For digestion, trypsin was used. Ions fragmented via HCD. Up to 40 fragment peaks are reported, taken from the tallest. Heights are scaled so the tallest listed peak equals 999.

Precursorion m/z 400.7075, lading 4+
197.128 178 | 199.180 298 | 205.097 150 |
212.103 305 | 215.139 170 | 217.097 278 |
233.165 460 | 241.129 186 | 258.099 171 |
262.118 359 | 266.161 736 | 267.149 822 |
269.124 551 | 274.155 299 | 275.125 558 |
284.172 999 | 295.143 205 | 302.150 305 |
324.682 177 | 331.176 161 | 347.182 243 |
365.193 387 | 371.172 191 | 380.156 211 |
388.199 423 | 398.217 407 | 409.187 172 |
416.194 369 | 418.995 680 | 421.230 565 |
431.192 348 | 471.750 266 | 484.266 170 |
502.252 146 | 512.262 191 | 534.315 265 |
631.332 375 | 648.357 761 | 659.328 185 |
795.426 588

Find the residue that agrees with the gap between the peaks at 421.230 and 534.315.
Subtraction gives 113.085, which matches the residue mass of leucine or isoleucine (L/I) (113.084).

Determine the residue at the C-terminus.
Residue: lysine (K).

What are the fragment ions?
284.172: y2, 421.230: y3, 534.315: y4, 648.357: y5, 324.682: y5^2, 795.426: y6, 398.217: y6^2, 471.750: y7^2, 212.103: b3, 269.124: b4, 416.194: b5, 266.161: y2-H2O, 631.332: y5-NH3, 241.129: a4, 388.199: a5, 205.097: int. GF, 262.118: int. FN, 267.149: int. FF-CO, 275.125: int. HH, 295.143: int. FF, 302.150: int. PGF, 365.193: int. NLH, 409.187: int. FFN, 431.192: int. PGFE, 502.252: int. NLHH, 512.262: int. FNLH

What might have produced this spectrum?
GGPGFELFFNLHHK (secure, 99%)

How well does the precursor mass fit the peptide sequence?
The deviation from the calculated m/z of 400.7071 is +0.9 ppm.

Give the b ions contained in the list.
b3, b4 and b5.

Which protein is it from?
Sulfide-quinone reductase (CT1087, Q8KDG3), residues 160 to 173.

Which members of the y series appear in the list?
y2, y3, y4, y5, y6 and y7.